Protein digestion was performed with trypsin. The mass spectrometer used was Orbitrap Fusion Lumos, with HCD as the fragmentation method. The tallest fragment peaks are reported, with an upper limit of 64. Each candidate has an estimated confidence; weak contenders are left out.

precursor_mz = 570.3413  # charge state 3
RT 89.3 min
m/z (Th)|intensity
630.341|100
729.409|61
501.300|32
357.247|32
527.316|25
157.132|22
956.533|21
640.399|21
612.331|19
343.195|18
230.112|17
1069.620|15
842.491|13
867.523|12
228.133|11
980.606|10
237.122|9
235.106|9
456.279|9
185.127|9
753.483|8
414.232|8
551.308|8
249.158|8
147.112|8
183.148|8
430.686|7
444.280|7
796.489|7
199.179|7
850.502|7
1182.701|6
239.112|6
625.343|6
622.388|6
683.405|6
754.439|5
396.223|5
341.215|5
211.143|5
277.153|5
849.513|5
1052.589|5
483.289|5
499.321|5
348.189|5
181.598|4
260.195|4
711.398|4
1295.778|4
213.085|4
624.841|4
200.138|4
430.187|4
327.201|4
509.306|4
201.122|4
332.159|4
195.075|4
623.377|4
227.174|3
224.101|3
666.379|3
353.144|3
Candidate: AITQLILNLVEGSPIK
Estimated confidence: 0.99
Mods: none
Formula: C78H137N19O23
Error: -6.7 ppm
Backbone bonds with an ion: 13 of 15
Precursor neutral mass: 1708.002 Da
Peak assignments:
147.112 → y_1
157.132 → a_2
183.148 → internal PI-CO
185.127 → b_2
199.179 → internal LI-CO
200.138 → internal LN-CO
211.143 → internal PI
227.174 → internal LI
228.133 → internal LN
230.112 → internal TQ
260.195 → y_2
327.201 → internal NLV
341.215 → internal ILN
343.195 → internal ITQ
357.247 → y_3
396.223 → b_4-H2O
414.232 → b_4
444.280 → y_4
456.279 → internal ITQL
483.289 → y_5-H2O
499.321 → a_5
501.300 → y_5
509.306 → b_5-H2O
527.316 → b_5
612.331 → y_6-H2O
622.388 → b_6-H2O
623.377 → b_6-NH3
630.341 → y_6
640.399 → b_6
711.398 → y_7-H2O
729.409 → y_7
753.483 → b_7
754.439 → y_14-NH3 2+
842.491 → y_8
849.513 → b_8-H2O
850.502 → b_8-NH3
867.523 → b_8
956.533 → y_9
980.606 → b_9
1052.589 → y_10-NH3
1069.620 → y_10
1182.701 → y_11
1295.778 → y_12